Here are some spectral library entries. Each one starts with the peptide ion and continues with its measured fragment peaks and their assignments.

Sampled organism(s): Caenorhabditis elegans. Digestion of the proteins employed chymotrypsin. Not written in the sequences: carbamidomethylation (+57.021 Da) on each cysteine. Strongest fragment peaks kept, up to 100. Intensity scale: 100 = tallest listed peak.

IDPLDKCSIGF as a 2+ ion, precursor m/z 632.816
120.081;38 [imm F]  123.244;6  125.866;6  129.102;45  136.076;18
145.837;6  156.077;8  157.133;8  158.093;7  166.086;68 [y1]
169.134;7  171.113;11  173.129;17  177.102;30  182.081;8
182.129;6  183.113;29  183.149;60  185.092;16  187.145;7
188.071;47  193.422;6  195.113;8  197.129;13  199.108;7
200.139;39  205.097;48 [y2-18]  210.124;7  211.144;27  213.087;12
223.108;98 [y2]  226.119;9  227.174;7  228.134;50  240.134;8
244.129;20  245.096;11  274.122;19  274.439;8  277.118;10
287.172;8  292.133;22  297.156;21  311.246;8  315.167;19
318.181;17 [y3-18]  326.171;39 [b3]  341.220;15  343.199;8  351.168;14
369.215;8  380.443;9  382.245;7  384.707;16  393.299;14
398.706;10  399.169;9  404.162;9 [int(DKC)]  405.217;10 [y4-18]  410.238;14
411.309;12  413.220;10  422.223;15  429.321;11  447.331;25
454.267;33 [int(PLDK)]  458.263;8  465.341;23  505.278;14  512.549;8
534.781;7  560.361;16  576.285;11  578.371;14  586.265;11
596.383;16  604.278;22  614.294;15 [int(PLDKC)]  614.392;18  619.347;11
661.301;9  683.317;24  689.364;9  701.328;31 [int(PLDKCS)]  711.350;20 [y6]
717.360;16  742.326;10  758.352;12  786.419;93  796.404;33
814.412;51  826.378;75 [y7]  871.434;22  911.431;11 [b8-18]  929.434;10 [b8]
939.462;42 [y8]  1036.516;100 [y9]  1064.443;9  1089.322;10  1205.005;8
Conf.: 99%

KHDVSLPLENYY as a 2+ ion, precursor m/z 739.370
129.102;22  131.118;7  136.076;100 [imm Y]  165.054;4  166.086;4
180.102;11  182.081;16 [y1]  183.149;35  186.124;7  197.165;4
201.124;4  211.144;30  214.118;4  226.082;11  231.124;18
233.092;9  243.134;7  244.093;10  250.119;34  253.093;13
261.127;10  266.161;15 [b2]  272.172;4  274.122;4  278.114;9
281.088;5  284.124;6 [int(DVS-18)]  286.140;5  302.135;4 [int(DVS)]  328.118;4
334.151;5  340.187;27 [int(PLE)]  344.124;11  345.145;26 [y2]  347.103;7
352.161;9 [int(HDV)]  355.270;5  357.214;4  361.153;7  363.178;4 [b3-18]
375.170;6  379.245;5  380.157;11  381.188;10 [b3]  385.208;8
398.276;4  407.157;4 [int(ENY)]  409.209;8  421.183;5  424.292;4
437.203;7  439.195;5 [int(HDVS)]  452.262;4 [a4]  453.738;4  454.231;31 [int(PLEN)]
470.298;9  480.257;16 [b4]  498.293;5  507.188;8  511.361;6
534.268;10  546.268;6  548.320;4  549.277;4 [b5-18]  552.278;10
563.294;6  581.304;7  585.348;4  589.300;7  605.341;4
617.294;9 [int(PLENY)]  626.388;11  634.370;4  645.337;5  646.333;6
652.379;17 [a6]  662.363;20 [b6-18]  680.373;58 [b6]  711.477;12  721.464;4
748.435;4  749.430;9 [a7]  759.414;9 [b7-18]  770.462;10  777.426;21 [b7]
781.343;9 [y6-17]  798.368;5 [y6]  862.515;5 [a8]  890.509;21 [b8]  899.507;6
1001.539;9 [b9-18]  1005.505;4  1013.590;5  1019.553;24 [b9]  1099.622;8
1133.576;14  1133.594;27 [b10]  1228.664;13  1341.750;6  1455.838;9
Conf.: 99%

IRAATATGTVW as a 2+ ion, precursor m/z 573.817
110.071;5  120.081;6  129.102;33  130.065;2  132.102;2
136.076;2  141.066;2  146.060;7  155.118;2  157.134;2
159.076;3  159.092;11 [imm W]  166.086;5  173.129;5  182.082;2
183.113;2  183.150;2  185.165;2  188.071;100  195.088;8
200.140;4  203.103;2  205.097;44 [y1]  213.087;2  215.139;4
216.098;2  228.134;2  229.155;6  231.098;4  242.114;7
242.187;6  244.093;3  246.145;2  253.166;4 [b2-17]  256.165;2
270.124;2  283.141;2  304.166;9 [y2]  308.172;3  313.151;2
316.130;6  320.201;3  325.191;2  326.171;2  334.199;4 [b7-18^2+]
341.255;4  343.201;4 [b7^2+]  353.703;2  362.710;2 [b8-18^2+]  372.153;2
399.235;3  404.228;6  412.269;2 [b4]  413.233;5 [b9-18^2+]  415.194;2
469.283;2  477.790;3  485.272;2  495.305;2 [b5-18]  512.207;2
513.316;5 [b5]  517.785;3  528.279;3  556.358;4 [a6]  564.338;2
578.332;2  584.353;17 [b6]  596.303;2  613.333;2  628.302;2
641.375;2  642.317;2  657.403;3 [a7]  667.391;2 [b7-18]  685.399;11 [b7]
693.358;3  713.397;3  714.425;2 [a8]  737.466;3  741.386;2
742.422;17 [b8]  755.439;2  762.353;2  771.448;5  799.444;12
807.404;4  815.473;26 [a9]  825.459;53 [b9-18]  838.514;2  841.493;2
843.469;41 [b9]  843.562;2  870.519;7  896.531;5  898.513;5
906.467;5  914.543;67 [a10]  942.536;24 [b10]  951.600;3  1008.618;6
Conf.: 99%